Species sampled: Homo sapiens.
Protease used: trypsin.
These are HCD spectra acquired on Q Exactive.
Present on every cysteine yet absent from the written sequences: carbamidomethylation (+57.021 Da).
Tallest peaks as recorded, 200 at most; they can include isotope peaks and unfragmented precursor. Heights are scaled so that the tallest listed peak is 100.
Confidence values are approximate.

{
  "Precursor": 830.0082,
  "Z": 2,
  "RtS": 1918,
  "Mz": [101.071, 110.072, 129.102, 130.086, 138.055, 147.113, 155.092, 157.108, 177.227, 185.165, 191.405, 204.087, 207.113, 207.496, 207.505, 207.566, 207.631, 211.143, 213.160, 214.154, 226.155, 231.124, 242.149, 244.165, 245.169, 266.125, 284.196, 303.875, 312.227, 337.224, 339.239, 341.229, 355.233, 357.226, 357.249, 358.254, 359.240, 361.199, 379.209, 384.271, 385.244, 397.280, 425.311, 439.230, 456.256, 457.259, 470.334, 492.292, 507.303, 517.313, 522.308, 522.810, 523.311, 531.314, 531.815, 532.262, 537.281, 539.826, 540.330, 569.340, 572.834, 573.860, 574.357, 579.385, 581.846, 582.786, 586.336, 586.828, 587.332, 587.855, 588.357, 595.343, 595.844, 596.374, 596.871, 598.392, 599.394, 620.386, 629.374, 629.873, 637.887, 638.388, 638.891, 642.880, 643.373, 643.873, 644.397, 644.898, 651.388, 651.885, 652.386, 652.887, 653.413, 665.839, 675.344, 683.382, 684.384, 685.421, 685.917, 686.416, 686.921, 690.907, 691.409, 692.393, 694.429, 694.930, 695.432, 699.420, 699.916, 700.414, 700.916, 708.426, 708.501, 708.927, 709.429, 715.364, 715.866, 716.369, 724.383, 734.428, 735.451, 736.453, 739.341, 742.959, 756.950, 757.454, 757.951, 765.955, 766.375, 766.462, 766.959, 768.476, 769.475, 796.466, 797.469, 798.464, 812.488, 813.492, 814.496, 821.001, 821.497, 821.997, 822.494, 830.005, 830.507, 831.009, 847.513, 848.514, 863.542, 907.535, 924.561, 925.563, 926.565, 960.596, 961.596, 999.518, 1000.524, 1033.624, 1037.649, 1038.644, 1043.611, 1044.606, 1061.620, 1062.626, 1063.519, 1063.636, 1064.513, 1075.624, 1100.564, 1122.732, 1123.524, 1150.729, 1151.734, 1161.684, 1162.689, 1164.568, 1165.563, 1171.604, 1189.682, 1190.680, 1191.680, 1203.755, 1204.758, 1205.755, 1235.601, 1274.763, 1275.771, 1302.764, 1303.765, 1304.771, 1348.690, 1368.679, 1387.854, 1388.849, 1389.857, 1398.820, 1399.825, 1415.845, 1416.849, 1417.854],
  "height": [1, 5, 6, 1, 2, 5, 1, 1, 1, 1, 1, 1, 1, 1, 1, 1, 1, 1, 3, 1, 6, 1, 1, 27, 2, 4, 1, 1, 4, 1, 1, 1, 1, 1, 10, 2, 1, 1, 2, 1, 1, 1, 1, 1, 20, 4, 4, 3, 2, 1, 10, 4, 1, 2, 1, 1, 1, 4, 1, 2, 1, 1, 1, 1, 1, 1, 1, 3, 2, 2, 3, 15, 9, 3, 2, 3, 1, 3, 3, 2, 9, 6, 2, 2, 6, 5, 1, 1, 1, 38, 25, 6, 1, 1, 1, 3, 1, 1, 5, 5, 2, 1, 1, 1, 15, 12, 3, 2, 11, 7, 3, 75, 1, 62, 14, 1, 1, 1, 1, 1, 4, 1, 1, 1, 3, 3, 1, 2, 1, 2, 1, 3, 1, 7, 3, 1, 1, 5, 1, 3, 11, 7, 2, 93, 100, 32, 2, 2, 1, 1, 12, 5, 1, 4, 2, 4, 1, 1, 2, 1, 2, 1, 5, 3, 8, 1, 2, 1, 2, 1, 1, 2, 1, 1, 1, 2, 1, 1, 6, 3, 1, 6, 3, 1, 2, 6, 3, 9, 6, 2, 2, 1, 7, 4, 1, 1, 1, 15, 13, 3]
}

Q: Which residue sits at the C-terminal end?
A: K, that is, lysine.

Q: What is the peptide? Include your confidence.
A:
#1 RALDLNLKHQILPK, almost certain

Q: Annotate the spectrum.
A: [(147.11, "y1"), (244.17, "y2"), (357.25, "y3"), (470.33, "y4"), (598.39, "y5"), (735.45, "y6"), (863.54, "y7"), (1203.76, "y10"), (341.23, "b3"), (456.26, "b4"), (569.34, "b5"), (683.38, "b6"), (796.47, "b7"), (924.56, "b8"), (1061.62, "b9"), (531.31, "b9²⁺"), (1189.68, "b10"), (595.34, "b10²⁺"), (1302.76, "b11"), (651.89, "b11²⁺"), (1415.85, "b12"), (708.43, "b12²⁺"), (756.95, "b13²⁺"), (129.10, "y1-H2O"), (130.09, "y1-NH3"), (226.16, "y2-H2O"), (339.24, "y3-H2O"), (651.39, "y11-NH3²⁺"), (439.23, "b4-NH3"), (907.54, "b8-NH3"), (1043.61, "b9-H2O"), (522.31, "b9-H2O²⁺"), (586.34, "b10-H2O²⁺"), (586.83, "b10-NH3²⁺"), (642.88, "b11-H2O²⁺"), (643.37, "b11-NH3²⁺"), (1398.82, "b12-NH3"), (699.42, "b12-H2O²⁺"), (699.92, "b12-NH3²⁺"), (768.48, "a7"), (1033.62, "a9"), (1161.68, "a10"), (1274.76, "a11"), (1387.85, "a12"), (821.00, "parent-H2O²⁺"), (821.50, "parent-NH3²⁺"), (830.01, "parent²⁺"), (211.14, "int(LP)"), (214.15, "int(QI-CO)"), (242.15, "int(QI)"), (266.13, "int(HQ)"), (355.23, "int(QIL)"), (379.21, "int(HQI)"), (492.29, "int(HQIL)"), (507.30, "int(LKHQ)"), (101.07, "imm(Q)"), (110.07, "imm(H)"), (245.17, "y2 13C"), (358.25, "y3 13C"), (457.26, "b4 13C"), (522.81, "b9-H2O²⁺ 13C"), (523.31, "b9-H2O²⁺ 13C2"), (531.82, "b9²⁺ 13C"), (587.33, "b10-NH3²⁺ 13C"), (595.84, "b10²⁺ 13C"), (599.39, "y5 13C"), (643.87, "b11-NH3²⁺ 13C"), (652.39, "b11²⁺ 13C"), (652.89, "b11²⁺ 13C2"), (684.38, "b6 13C"), (700.41, "b12-NH3²⁺ 13C"), (700.92, "b12-NH3²⁺ 13C2"), (708.93, "b12²⁺ 13C"), (709.43, "b12²⁺ 13C2"), (736.45, "y6 13C"), (757.45, "b13²⁺ 13C"), (757.95, "b13²⁺ 13C2"), (769.48, "a7 13C"), (797.47, "b7 13C"), (822.00, "parent-NH3²⁺ 13C"), (822.49, "parent-NH3²⁺ 13C2"), (830.51, "parent²⁺ 13C"), (831.01, "parent²⁺ 13C2"), (925.56, "b8 13C"), (926.57, "b8 13C2"), (1044.61, "b9-H2O 13C"), (1062.63, "b9 13C"), (1063.64, "b9 13C2"), (1162.69, "a10 13C"), (1190.68, "b10 13C"), (1191.68, "b10 13C2"), (1204.76, "y10 13C"), (1205.76, "y10 13C2"), (1275.77, "a11 13C"), (1303.77, "b11 13C"), (1304.77, "b11 13C2"), (1388.85, "a12 13C"), (1389.86, "a12 13C2"), (1399.83, "b12-NH3 13C"), (1416.85, "b12 13C"), (1417.85, "b12 13C2")]

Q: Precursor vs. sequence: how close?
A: Computed m/z 830.0069, giving +1.6 ppm error.

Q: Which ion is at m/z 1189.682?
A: You are looking at b10 at m/z 1189.682, which corresponds to the first 10 residues (RALDLNLKHQ), charge 1+.